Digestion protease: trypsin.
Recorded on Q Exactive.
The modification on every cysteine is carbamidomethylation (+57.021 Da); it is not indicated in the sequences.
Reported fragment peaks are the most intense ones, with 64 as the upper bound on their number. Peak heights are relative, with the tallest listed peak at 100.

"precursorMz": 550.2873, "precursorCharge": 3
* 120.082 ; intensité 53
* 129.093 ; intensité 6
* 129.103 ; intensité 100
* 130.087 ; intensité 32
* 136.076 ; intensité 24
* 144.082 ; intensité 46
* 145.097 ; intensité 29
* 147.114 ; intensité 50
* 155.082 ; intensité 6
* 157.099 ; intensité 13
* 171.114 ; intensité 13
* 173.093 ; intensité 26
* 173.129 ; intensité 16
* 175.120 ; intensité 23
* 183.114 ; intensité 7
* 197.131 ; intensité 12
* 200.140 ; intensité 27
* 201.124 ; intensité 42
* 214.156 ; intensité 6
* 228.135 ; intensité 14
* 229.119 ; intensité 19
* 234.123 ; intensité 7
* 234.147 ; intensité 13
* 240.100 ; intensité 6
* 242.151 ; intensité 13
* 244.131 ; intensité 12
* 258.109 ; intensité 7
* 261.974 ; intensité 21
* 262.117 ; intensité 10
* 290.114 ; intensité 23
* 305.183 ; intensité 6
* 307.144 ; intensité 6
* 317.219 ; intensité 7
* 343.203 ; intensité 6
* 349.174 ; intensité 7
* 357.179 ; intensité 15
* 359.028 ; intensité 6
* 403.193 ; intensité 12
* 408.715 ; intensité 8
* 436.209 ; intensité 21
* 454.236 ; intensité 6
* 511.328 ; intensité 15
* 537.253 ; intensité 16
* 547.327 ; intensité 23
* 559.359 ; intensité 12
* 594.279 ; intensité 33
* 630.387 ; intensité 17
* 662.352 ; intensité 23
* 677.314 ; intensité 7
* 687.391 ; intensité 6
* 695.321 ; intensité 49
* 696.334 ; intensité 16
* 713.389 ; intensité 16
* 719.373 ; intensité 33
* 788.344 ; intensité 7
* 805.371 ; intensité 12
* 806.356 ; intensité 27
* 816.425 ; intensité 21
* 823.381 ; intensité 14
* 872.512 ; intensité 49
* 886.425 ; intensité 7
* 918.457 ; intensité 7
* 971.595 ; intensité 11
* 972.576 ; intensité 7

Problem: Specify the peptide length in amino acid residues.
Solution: Length: 16 residues.

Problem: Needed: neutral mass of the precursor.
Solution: Mass (neutral) 1647.840 Da, computed as (m/z − 1.00728) × 3.

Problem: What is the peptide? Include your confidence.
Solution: VEQITAALQTGTSSDK
Estimated probability: 99%

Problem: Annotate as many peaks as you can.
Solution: 129.103 y1-H2O, 130.087 y1-NH3, 147.114 y1, 201.124 a2, 229.119 b2, 244.131 y2-H2O, 349.174 y3, 357.179 b3, 403.193 y8-H2O++, 436.209 y4, 537.253 y5, 594.279 y6, 677.314 y7-H2O, 695.321 y7, 713.389 b7, 805.371 y8-H2O, 806.356 y8-NH3, 823.381 y8, 918.457 y9-H2O

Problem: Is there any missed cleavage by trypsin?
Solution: No.

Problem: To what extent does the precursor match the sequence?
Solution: Calculated m/z: 550.2845; error: +5.2 ppm.